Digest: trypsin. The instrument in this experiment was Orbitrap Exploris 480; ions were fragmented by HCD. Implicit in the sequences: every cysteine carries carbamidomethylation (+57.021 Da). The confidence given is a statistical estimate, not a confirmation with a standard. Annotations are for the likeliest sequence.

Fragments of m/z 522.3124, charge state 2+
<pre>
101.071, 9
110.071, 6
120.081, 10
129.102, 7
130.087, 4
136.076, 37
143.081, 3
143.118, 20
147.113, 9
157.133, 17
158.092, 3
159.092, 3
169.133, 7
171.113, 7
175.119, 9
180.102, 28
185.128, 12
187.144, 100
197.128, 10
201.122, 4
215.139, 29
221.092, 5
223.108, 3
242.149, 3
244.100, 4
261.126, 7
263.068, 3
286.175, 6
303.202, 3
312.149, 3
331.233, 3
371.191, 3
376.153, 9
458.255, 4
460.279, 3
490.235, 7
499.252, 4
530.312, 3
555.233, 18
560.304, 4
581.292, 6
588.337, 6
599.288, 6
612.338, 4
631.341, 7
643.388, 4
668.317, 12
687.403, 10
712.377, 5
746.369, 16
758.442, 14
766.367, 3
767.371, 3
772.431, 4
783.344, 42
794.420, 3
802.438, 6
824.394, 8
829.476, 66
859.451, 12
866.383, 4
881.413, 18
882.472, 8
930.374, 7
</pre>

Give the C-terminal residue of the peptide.
Lysine (K).

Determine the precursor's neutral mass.
By the relation M = (m/z − 1.00728) × 2, M is 1042.610 Da.

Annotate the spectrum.
y1 +K 147.113
y3 +LA 331.233
y4 +E 460.279
y5 +Q 588.337
y6 +V 687.403
y7 +A 758.442
y8 +A 829.476
b2 +TI 215.139
b3 +A 286.175
y1-H2O 129.102
y1-NH3 130.087
y2-NH3 201.122
b2-H2O 197.128
a2 187.144
internal AAV 242.149
internal QEL 371.191
immonium Q 101.071

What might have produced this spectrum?
TIAAVQELAK
P(correct): 0.90
Looks chimeric with: LM[Oxidation]DIGCYR, charge 2, m/z 522.24; its peaks: y1 175.119, b2 261.126, b3 376.153, y4 555.233, y5 668.317, y6 783.344, y7 930.374